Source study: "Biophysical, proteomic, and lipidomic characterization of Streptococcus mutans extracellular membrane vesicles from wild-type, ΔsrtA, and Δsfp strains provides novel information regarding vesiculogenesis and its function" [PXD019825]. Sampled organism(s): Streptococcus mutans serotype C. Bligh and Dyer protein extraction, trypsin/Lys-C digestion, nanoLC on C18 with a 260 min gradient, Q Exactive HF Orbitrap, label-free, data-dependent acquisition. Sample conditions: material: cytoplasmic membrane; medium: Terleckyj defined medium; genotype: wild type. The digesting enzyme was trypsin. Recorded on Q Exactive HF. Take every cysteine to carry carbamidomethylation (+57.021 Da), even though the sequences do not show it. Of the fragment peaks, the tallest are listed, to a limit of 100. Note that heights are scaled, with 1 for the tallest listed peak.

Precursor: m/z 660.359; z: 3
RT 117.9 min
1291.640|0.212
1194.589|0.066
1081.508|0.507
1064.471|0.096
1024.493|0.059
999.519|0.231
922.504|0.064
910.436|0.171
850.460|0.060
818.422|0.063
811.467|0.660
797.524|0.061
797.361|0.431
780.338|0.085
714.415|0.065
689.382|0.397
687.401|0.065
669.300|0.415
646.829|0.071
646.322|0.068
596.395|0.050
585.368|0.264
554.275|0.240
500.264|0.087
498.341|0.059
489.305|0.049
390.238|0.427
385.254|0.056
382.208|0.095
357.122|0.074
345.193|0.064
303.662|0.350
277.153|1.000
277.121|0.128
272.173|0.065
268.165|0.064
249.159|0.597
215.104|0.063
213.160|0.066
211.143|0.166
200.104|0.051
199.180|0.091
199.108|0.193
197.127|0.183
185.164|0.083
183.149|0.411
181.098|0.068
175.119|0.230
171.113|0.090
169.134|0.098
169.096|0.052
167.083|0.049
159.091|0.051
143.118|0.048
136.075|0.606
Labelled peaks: imm(Y) at 136.075; int. IG-CO at 143.118; int. VP-CO at 169.134; int. IG at 171.113; y1 at 175.119; int. PT-H2O at 181.098; int. PI-CO at 183.149; int. LV-CO at 185.164; int. VP at 197.127; int. PT at 199.108; int. PI at 211.143; int. LV at 213.160; a2 at 249.159; int. PIG at 268.165; b2 at 277.153; int. PIGN at 382.208; b3 at 390.238; b4 at 489.305; y4 at 554.275; y11++ at 646.322; y11++ isotope at 646.829; y5 at 669.300; b6 at 687.401; y6-NH3 at 780.338; y6 at 797.361; y7 at 910.436; y8 at 1024.493; y9-NH3 at 1064.471; y9 at 1081.508; y10 at 1194.589; y11 at 1291.640
Proposed sequence: LYLVPTPIGNLQDMTFR selected as M+1
Confidence: 90%
PTMs: none
Formula: C91H144N22O25S
Intensity explained: 69%
Bond coverage: 12 of 16
Precursor neutral mass: 1978.055 Da (M+1 peak)